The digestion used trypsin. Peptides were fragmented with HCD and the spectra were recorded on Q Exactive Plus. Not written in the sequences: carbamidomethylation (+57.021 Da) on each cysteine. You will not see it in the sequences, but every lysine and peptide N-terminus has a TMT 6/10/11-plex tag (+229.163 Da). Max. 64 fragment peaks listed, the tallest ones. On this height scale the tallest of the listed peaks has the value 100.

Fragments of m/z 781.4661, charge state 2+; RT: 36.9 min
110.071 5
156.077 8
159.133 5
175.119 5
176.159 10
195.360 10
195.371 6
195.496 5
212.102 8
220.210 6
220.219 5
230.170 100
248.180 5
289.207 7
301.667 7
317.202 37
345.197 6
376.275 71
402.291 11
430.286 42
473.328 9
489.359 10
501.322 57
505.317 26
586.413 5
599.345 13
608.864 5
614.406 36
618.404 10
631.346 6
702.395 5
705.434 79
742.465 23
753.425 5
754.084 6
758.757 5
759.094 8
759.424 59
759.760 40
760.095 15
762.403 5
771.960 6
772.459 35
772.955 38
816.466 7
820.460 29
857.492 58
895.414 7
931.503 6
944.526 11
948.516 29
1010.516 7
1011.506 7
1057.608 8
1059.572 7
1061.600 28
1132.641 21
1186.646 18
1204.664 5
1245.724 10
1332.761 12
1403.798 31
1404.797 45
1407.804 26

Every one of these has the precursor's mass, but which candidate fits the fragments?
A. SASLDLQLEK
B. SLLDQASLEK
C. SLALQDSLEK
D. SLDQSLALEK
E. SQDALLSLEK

Answer: C
Number of matched b and y ions: 9 for A, 12 for B, 18 for C, 10 for D and 10 for E.

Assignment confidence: confident
Matched peaks:
230.170 tag ion
289.207 a1
317.202 b1
376.275 y1
402.291 a2
430.286 b2
473.328 a3
501.322 b3
505.317 y2
586.413 a4
614.406 b4
618.404 y3
705.434 y4
742.465 b5
772.459 prec-H2O^2
772.955 prec-NH3^2
820.460 y5
857.492 b6
944.526 b7
948.516 y6
1057.608 b8
1061.600 y7
1132.641 y8
1186.646 b9
1245.724 y9